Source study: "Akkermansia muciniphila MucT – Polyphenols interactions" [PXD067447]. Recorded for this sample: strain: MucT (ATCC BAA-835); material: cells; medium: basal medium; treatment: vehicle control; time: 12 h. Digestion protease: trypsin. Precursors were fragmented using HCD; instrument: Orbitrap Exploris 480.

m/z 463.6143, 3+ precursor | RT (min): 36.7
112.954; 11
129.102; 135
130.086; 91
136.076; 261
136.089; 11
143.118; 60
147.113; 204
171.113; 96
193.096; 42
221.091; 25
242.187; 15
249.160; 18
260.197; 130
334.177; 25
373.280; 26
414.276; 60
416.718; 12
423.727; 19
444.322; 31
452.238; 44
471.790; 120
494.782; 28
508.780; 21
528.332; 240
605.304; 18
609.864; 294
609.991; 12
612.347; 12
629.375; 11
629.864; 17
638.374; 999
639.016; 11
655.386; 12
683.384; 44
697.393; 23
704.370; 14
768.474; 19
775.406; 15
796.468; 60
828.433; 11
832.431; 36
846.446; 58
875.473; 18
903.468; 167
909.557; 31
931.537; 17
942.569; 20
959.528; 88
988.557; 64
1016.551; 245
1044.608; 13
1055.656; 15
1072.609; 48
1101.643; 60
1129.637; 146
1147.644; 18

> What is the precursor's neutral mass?
Taking the proton mass 1.00728 off the m/z and then multiplying by 3 gives 1387.821 Da.

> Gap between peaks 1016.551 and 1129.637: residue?
They sit 113.086 apart, and that matches leucine or isoleucine (L/I) (residue mass 113.084).

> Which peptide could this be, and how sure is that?
LGYLDRVQALLK (confidence 98%)

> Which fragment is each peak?
129.102 y1-H2O, 130.086 y1-NH3, 136.076 imm(Y), 143.118 a2, 147.113 y1, 171.113 b2, 193.096 internal GY-CO, 221.091 internal GY, 242.187 y2-H2O, 260.197 y2, 334.177 b3, 373.280 y3, 414.276 y7^2+, 444.322 y4, 471.790 y8^2+, 508.780 b9^2+, 528.332 y9^2+, 609.864 y10^2+, 629.375 y11-H2O^2+, 629.864 y11-NH3^2+, 638.374 y11^2+, 942.569 y8, 988.557 a9, 1016.551 b9, 1055.656 y9, 1101.643 a10, 1129.637 b10

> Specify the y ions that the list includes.
y1, y2, y3, y4, y7, y8, y9, y10 and y11.